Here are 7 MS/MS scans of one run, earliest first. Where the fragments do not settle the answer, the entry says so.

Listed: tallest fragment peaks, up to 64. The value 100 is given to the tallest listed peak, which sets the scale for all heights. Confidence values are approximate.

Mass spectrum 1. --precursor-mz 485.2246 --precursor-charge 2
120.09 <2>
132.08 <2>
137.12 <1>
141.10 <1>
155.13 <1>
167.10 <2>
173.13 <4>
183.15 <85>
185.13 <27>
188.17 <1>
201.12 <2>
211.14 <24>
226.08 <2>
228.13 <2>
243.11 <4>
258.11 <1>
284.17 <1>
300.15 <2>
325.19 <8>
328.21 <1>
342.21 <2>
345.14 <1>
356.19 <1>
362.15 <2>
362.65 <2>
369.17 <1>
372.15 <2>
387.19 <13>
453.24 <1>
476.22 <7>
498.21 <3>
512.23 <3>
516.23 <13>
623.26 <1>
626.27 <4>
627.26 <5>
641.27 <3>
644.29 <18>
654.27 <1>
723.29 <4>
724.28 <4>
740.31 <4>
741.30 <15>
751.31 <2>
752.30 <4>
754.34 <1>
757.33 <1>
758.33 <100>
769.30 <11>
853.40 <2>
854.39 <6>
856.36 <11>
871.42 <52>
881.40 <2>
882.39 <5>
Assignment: LSQEC[+125.0477]EK[+8.0142]
Match probability: 0.90
Marked peaks: 137.12 -> y1-H2O, 155.13 -> y1, 173.13 -> a2, 201.12 -> b2, 284.17 -> y2, 476.22 -> parent-H2O²⁺, 512.23 -> y3, 623.26 -> y4-H2O, 641.27 -> y4, 751.31 -> y5-H2O, 752.30 -> y5-NH3, 856.36 -> y6

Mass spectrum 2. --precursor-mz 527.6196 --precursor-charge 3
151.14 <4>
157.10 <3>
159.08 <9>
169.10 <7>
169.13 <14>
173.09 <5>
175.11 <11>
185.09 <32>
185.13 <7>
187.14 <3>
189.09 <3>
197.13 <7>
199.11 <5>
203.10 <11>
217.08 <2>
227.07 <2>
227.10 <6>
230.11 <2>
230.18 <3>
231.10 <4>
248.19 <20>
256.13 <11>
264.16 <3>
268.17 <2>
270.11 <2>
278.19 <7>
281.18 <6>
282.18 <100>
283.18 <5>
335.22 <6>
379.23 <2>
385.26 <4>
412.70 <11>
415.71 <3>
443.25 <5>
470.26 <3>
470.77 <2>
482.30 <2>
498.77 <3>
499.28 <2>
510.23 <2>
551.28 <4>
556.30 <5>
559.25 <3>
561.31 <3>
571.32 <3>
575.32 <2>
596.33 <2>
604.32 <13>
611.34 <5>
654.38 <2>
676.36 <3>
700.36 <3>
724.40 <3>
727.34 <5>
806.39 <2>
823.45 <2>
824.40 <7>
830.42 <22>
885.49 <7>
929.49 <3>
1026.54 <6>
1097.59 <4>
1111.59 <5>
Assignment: TTAPVPEPTK[Label:13C(6)15N(2)]PGDPR[Label:13C(6)15N(4)]
Match probability: 0.99
Marked peaks: 169.10 -> internal AP, 169.13 -> internal PV-CO, 173.09 -> internal TA, 175.11 -> a2, 185.09 -> b2-H2O, 185.13 -> y1, 197.13 -> internal PV, 199.11 -> y3²⁺, 203.10 -> b2, 227.10 -> internal PE, 256.13 -> b3-H2O, 268.17 -> internal APV, 270.11 -> internal PGD, 282.18 -> y2, 335.22 -> internal PTK[Label:13C(6)15N(2)], 443.25 -> y8²⁺, 470.26 -> b5, 498.77 -> y9-H2O²⁺, 551.28 -> y5, 556.30 -> y10²⁺, 561.31 -> internal PEPTK[Label:13C(6)15N(2)], 604.32 -> internal PTK[Label:13C(6)15N(2)]PGD, 885.49 -> y8, 1111.59 -> y10

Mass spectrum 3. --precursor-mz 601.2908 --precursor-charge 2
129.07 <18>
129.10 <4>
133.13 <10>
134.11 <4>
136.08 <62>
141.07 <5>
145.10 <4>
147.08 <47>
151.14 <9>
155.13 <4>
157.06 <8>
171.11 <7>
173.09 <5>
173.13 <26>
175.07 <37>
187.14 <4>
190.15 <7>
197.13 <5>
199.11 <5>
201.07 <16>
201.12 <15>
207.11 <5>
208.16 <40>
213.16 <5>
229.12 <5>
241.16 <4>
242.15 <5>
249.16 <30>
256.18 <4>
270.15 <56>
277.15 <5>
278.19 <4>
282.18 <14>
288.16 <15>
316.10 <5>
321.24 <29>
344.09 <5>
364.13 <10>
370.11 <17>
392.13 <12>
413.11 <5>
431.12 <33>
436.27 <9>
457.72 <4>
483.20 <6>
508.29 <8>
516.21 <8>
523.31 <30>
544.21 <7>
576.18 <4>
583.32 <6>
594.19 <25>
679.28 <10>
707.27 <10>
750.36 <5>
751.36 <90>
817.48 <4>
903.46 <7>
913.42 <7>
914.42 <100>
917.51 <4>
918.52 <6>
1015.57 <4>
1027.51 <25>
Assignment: SSLYC[+125.0477]SDIGK[+4.0251]
Match probability: 0.90
Marked peaks: 133.13 -> y1-H2O, 134.11 -> y1-NH3, 136.08 -> immonium Y, 147.08 -> a2, 151.14 -> y1, 157.06 -> b2-H2O, 171.11 -> internal IG, 173.13 -> internal SL-CO, 175.07 -> b2, 190.15 -> y2-H2O, 201.12 -> internal SL, 208.16 -> y2, 229.12 -> internal DI, 249.16 -> internal LY-CO, 270.15 -> b3-H2O, 277.15 -> internal LY, 288.16 -> b3, 316.10 -> internal C[+125.0477]S, 321.24 -> y3, 364.13 -> internal YC[+125.0477]-CO, 392.13 -> internal YC[+125.0477], 413.11 -> internal C[+125.0477]SD-H2O, 431.12 -> internal C[+125.0477]SD, 436.27 -> y4, 457.72 -> y7²⁺, 523.31 -> y5, 544.21 -> internal C[+125.0477]SDI, 594.19 -> internal YC[+125.0477]SD, 679.28 -> b5, 751.36 -> y6, 914.42 -> y7, 1027.51 -> y8

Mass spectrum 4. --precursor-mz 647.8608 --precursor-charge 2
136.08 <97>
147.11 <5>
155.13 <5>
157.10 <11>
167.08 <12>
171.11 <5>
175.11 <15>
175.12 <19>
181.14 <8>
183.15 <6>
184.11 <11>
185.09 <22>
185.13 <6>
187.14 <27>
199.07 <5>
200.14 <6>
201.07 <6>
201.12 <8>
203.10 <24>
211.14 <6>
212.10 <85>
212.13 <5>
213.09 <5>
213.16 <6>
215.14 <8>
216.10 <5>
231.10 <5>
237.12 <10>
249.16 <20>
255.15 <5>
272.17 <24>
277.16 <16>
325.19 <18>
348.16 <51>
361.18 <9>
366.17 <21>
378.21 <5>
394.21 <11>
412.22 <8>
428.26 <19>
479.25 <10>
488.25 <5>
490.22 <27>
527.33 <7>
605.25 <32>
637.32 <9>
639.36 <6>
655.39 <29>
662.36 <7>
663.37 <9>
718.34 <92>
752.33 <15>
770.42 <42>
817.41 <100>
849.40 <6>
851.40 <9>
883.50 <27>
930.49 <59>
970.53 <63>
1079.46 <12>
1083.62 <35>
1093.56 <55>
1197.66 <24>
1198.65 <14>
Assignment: PNLSIDQVGVPR
Match probability: 0.99
Marked peaks: 175.12 -> y1, 184.11 -> a2, 212.10 -> b2, 255.15 -> y2-NH3, 272.17 -> y2, 325.19 -> b3, 394.21 -> b4-H2O, 412.22 -> b4, 428.26 -> y4, 527.33 -> y5, 655.39 -> y6, 770.42 -> y7, 883.50 -> y8, 970.53 -> y9, 1083.62 -> y10, 1197.66 -> y11

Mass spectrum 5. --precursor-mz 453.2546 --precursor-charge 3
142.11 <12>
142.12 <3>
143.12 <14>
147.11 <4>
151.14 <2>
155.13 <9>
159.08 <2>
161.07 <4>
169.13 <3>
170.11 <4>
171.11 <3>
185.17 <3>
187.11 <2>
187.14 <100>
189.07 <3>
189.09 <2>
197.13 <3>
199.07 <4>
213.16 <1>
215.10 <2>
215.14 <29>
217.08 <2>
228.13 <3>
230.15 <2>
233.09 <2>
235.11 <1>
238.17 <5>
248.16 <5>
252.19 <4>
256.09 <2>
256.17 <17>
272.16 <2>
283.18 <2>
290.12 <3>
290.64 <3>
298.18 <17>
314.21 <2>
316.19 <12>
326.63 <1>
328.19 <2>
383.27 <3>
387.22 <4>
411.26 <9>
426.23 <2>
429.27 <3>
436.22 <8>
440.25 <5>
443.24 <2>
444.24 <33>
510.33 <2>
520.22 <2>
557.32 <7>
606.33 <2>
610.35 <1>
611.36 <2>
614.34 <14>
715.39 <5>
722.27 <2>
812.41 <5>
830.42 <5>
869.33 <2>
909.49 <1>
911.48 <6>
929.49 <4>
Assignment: TLTIVDTGIGMTK[Label:13C(6)15N(2)]
Match probability: 0.50
Other possibilities: TLTLVDTGIGMTK[Label:13C(6)15N(2)] [0.50]
These differ only by I and L, which have the same mass.
Marked peaks (first sequence): 143.12 -> internal GI-CO, 155.13 -> y1, 159.08 -> internal TG, 161.07 -> internal GM-CO, 171.11 -> internal GI, 185.17 -> internal IV-CO, 187.11 -> internal VD-CO, 187.14 -> a2, 189.07 -> internal GM, 189.09 -> internal DT-CO, 197.13 -> b2-H2O, 199.07 -> internal DT-H2O, 213.16 -> internal IV, 215.10 -> internal VD, 215.14 -> b2, 217.08 -> internal DT, 228.13 -> internal GIG, 233.09 -> internal MT, 238.17 -> y2-H2O, 256.17 -> y2, 272.16 -> internal TGI, 290.12 -> internal GMT, 298.18 -> b3-H2O, 314.21 -> internal TIV, 316.19 -> b3, 328.19 -> internal IVD, 387.22 -> y3, 411.26 -> b4-H2O, 426.23 -> y4-H2O, 429.27 -> b4, 444.24 -> y4, 510.33 -> b5-H2O, 557.32 -> y5, 614.34 -> y6, 715.39 -> y7, 812.41 -> y8-H2O, 830.42 -> y8, 911.48 -> y9-H2O, 929.49 -> y9

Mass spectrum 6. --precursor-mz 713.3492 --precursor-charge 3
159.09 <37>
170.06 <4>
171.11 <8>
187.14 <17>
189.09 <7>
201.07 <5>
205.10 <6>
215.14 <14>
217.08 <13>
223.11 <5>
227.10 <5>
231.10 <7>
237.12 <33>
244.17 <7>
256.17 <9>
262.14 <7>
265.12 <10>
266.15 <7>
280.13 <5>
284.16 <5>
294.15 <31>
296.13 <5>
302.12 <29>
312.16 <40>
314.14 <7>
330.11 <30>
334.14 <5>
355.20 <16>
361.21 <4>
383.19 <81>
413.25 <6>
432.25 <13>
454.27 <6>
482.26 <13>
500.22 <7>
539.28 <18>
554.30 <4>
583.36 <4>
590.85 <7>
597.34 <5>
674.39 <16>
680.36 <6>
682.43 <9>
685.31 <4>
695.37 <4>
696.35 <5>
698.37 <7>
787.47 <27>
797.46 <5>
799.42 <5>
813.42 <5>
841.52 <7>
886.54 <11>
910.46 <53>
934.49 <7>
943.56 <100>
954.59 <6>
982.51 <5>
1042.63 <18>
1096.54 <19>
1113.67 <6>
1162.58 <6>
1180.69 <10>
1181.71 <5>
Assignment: no peptide assigned

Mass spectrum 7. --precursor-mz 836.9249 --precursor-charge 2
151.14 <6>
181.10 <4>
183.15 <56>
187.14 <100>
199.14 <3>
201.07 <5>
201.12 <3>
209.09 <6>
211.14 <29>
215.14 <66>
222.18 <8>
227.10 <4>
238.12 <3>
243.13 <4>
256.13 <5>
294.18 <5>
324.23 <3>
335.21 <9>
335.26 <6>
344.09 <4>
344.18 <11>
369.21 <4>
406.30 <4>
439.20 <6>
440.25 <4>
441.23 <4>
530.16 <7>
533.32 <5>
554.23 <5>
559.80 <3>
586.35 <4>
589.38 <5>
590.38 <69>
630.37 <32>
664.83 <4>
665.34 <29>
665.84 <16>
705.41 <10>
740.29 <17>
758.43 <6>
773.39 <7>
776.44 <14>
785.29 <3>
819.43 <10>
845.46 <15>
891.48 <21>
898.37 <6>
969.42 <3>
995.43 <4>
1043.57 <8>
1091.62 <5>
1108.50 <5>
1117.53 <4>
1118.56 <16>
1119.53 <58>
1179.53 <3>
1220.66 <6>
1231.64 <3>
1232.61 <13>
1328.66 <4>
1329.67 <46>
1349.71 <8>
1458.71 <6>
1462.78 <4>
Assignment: TLEPIC[+125.0477]DADPSALAK[+4.0251]
Match probability: 0.90
Marked peaks: 151.14 -> y1, 183.15 -> internal PI-CO, 187.14 -> a2, 209.09 -> internal EP-H2O, 211.14 -> internal PI, 215.14 -> b2, 222.18 -> y2, 227.10 -> internal EP, 238.12 -> internal PSA-H2O, 243.13 -> internal LE, 256.13 -> internal PSA, 335.26 -> y3, 344.09 -> internal C[+125.0477]D, 344.18 -> b3, 369.21 -> internal PSAL, 406.30 -> y4, 439.20 -> internal PIC[+125.0477], 440.25 -> internal PSALA, 441.23 -> b4, 530.16 -> internal C[+125.0477]DAD, 554.23 -> internal PIC[+125.0477]D, 590.38 -> y6, 665.34 -> y12²⁺, 705.41 -> y7, 740.29 -> internal PIC[+125.0477]DAD, 758.43 -> y8-H2O, 776.44 -> y8, 891.48 -> y9, 1119.53 -> y10, 1232.61 -> y11, 1329.67 -> y12, 1458.71 -> y13

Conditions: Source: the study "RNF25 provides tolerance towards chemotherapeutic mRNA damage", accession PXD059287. The biological source of the sample is Homo sapiens. Proteins were proteolysed with trypsin. Instrument and fragmentation method: Q Exactive Plus, HCD.